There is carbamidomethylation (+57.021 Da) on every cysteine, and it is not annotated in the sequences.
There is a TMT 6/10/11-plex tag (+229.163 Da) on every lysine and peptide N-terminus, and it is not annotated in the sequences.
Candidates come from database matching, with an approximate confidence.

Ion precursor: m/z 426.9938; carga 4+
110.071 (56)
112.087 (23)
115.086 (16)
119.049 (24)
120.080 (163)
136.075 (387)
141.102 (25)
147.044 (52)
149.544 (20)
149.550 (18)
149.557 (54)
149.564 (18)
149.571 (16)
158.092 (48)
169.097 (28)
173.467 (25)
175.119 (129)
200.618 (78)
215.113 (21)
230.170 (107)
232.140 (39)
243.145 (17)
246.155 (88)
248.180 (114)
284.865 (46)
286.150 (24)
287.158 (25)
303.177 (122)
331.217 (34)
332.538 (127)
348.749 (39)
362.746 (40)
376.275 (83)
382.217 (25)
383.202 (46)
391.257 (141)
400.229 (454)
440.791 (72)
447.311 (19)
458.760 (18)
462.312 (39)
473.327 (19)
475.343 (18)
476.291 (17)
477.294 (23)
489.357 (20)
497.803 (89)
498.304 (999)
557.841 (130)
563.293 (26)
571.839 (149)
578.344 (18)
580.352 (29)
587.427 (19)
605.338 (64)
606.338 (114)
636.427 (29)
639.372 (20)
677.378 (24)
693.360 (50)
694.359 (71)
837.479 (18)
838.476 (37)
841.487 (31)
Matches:
1. KHGVDFYPAGR, probability 99%
Mods: only the fixed ones | Mass error: -3.1 ppm | Matched intensity: 68% | Measured neutral mass: 1703.946 Da | Stretches of unproven order: none
Marked peaks: [(175.12, "y1 +R"), (232.14, "y2 +G"), (303.18, "y3 +A"), (400.23, "y4 +P"), (200.62, "y4^2"), (563.29, "y5 +Y"), (587.43, "b1 +K"), (362.75, "b2^2 +H"), (391.26, "b3^2 +G"), (440.79, "b4^2 +V"), (498.30, "b5^2 +D"), (332.54, "b5^3"), (571.84, "b6^2 +F"), (158.09, "y1-17"), (215.11, "y2-17"), (286.15, "y3-17"), (382.22, "y4-18"), (383.20, "y4-17"), (141.10, "int(PA-28)"), (169.10, "int(PA)"), (110.07, "immonium H"), (112.09, "immonium R-17"), (120.08, "immonium F"), (136.08, "immonium Y"), (230.17, "intact tag")]

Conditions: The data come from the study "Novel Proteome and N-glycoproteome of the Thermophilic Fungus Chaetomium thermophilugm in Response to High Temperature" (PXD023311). Species: Thermochaetoides thermophila. Conditions of this sample: strain: CGMCC 3.17990; material: mycelium; medium: CCM medium; time: 3 days growth; temperature: 30, 50 and 55 °C mixed in one TMT set; fraction: 2. The proteins had been digested by trypsin. The peptide ions were fragmented by HCD; the mass spectrometer was Q Exactive Plus.